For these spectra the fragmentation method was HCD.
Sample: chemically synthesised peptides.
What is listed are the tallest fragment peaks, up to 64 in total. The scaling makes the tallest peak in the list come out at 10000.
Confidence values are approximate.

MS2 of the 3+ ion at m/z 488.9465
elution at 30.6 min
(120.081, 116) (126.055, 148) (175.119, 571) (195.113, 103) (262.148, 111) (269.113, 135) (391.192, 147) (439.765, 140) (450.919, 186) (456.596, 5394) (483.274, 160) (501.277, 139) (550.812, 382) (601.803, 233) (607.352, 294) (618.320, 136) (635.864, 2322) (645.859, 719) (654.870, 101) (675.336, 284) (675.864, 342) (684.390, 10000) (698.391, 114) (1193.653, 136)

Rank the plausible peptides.
PPGLVRNLQVTDR [99%]

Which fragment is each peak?
684.390 y12^2, 456.596 y12^3, 635.864 y11^2, 645.859 b12^2, 175.119 y1, 550.812 y9^2, 607.352 y10^2, 483.274 p-NH3^3, 391.192 y3, 501.277 y8^2, 618.320 y5, 195.113 b2